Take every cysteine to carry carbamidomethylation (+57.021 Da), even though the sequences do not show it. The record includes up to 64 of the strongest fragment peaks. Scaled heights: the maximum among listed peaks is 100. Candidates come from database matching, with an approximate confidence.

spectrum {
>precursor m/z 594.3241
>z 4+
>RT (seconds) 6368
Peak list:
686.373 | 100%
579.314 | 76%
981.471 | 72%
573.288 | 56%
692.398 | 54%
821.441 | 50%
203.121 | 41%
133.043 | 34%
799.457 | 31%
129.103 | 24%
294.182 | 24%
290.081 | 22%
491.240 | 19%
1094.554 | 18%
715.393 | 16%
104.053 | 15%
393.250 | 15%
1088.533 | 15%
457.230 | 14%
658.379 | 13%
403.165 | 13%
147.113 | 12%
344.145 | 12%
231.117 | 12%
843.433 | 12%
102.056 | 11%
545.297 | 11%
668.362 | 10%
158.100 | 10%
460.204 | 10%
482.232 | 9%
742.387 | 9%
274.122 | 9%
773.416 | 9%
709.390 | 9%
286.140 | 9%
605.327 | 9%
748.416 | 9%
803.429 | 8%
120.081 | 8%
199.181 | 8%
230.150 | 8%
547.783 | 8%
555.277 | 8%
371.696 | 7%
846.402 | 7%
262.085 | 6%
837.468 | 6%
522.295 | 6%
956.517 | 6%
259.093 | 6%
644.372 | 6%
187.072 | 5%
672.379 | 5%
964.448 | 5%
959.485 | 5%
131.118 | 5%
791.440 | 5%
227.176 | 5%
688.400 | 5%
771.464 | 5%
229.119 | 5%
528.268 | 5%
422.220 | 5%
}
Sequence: MVEEIVKYEALLLTHETSIR (confidence 90%)
Calculated mass: 2373.2614 Da
Precursor mass error: +2.5 ppm
Explained intensity: 16%
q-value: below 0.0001
From protein: Fibrinogen gamma chain (Fgg, Q8VCM7)
Protein positions: 114-133
Measured neutral mass: 2373.267 Da
Order not shown by the fragments: E4-V6, Y8-L12, E16-R20
Annotation:
102.056 → Imm-E
104.053 → Imm-M
203.121 → a2
231.117 → b2
371.696 → y6^2+
422.220 → y7^2+
605.327 → y5
672.379 → y17^3+
715.393 → y18^3+
742.387 → y6
748.416 → y19^3+
773.416 → y13^2+
837.468 → y14^2+
843.433 → y7
956.517 → y8
Likely interfering peptide: TKDDIIICEIGEVFK (3+, m/z 593.98): y1 147.113, b2 230.150, y2 294.182, y3 393.250, b4 460.204, y4 522.295, b5 573.288, y5 579.314, b6 686.373, y6 692.398, b7 799.457, y7 821.441, b8 959.485, y8 981.471, b9 1088.533, y9 1094.554

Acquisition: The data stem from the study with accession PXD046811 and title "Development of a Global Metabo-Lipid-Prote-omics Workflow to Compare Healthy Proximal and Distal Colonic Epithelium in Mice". The sample was sourced from Mus musculus. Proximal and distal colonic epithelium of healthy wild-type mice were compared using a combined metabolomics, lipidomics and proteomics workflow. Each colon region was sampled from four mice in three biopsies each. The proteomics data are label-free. Recorded for this sample: genotype: wild type; health: healthy. Digested with trypsin. MS instrument: Q Exactive HF-X | fragmentation: HCD.